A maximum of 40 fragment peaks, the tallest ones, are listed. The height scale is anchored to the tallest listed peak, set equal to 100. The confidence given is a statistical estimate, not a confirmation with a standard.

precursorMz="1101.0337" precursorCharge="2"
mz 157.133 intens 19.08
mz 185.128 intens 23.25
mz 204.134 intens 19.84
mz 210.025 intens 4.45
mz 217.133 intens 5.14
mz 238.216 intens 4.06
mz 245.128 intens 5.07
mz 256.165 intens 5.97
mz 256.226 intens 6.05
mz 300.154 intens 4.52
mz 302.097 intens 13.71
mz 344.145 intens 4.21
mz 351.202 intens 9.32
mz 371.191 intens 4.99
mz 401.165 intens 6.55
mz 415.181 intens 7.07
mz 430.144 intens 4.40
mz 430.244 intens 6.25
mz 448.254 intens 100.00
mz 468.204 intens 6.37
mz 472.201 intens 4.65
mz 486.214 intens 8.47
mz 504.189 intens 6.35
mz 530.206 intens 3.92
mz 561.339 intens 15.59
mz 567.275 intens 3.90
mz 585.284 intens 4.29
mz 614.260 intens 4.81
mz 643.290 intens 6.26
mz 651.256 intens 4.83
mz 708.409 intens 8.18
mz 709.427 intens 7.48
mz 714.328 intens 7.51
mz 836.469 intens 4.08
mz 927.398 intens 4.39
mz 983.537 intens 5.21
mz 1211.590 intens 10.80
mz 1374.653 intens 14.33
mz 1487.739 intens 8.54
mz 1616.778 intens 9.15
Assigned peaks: 448.254 y4 | 185.128 b2 | 204.134 y2 | 157.133 a2 | 561.339 y5 | 1374.653 y10 | 302.097 internal ADD | 1211.590 y9 | 351.202 y3 | 1616.778 y12 | 1487.739 y11 | 486.214 b5 | 708.409 y6 | 714.328 b7 | 415.181 internal LADD | 401.165 internal ADDV | 468.204 b5-H2O | 504.189 internal C(+125.05)FQ | 430.244 y4-H2O | 256.165 b3 | 983.537 y8 | 217.133 internal PF-CO | 245.128 internal PF | 371.191 b4 | 651.256 internal C(+125.05)FQF | 300.154 internal LAD | 585.284 b6 | 344.145 internal DVE | 836.469 y7 | 567.275 b6-H2O
Leading candidate: ALADDVELYC(+125.05)FQFLPFGK
Estimated probability: 99%
Molecular formula: C105H149N21O29S | Mass error: -1.0 ppm | Intensity explained: 87% | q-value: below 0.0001 | Protein: Carnitine O-palmitoyltransferase 1, muscle isoform (Cpt1b, Q63704) | Measured neutral mass: 2200.053 Da

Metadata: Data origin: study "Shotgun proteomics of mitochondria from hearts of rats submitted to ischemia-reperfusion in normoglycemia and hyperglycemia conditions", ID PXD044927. The biological source of the sample is Rattus norvegicus. Sample conditions: material: cardiac mitochondria; treatment: ex vivo ischemia-reperfusion; medium: hyperglycemic Krebs-Henseleit buffer. Enzyme: trypsin. Spectra from Q Exactive HF.